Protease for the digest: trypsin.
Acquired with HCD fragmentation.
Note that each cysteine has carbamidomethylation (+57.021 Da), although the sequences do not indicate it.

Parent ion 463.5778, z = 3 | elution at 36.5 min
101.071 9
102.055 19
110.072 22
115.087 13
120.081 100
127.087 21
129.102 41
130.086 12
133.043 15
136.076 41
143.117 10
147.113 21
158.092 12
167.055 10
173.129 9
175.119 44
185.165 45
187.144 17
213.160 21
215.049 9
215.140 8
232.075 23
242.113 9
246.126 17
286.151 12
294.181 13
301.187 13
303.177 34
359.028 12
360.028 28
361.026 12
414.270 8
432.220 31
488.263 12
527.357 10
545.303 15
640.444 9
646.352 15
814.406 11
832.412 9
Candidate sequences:
1) VIACIGETLEQR [near certain, 99%]
Formula: C58H101N17O20S; Theoretical neutral mass: 1387.7129 Da; Bond coverage: 7 of 11
Explained peaks:
101.071,Q immonium
102.055,E immonium
133.043,C(cam) immonium
158.092,y1-NH3
175.119,y1
185.165,a2
213.160,b2
286.151,y2-NH3
303.177,y2
432.220,y3
545.303,y4
646.352,y5
814.406,y7-H2O
832.412,y7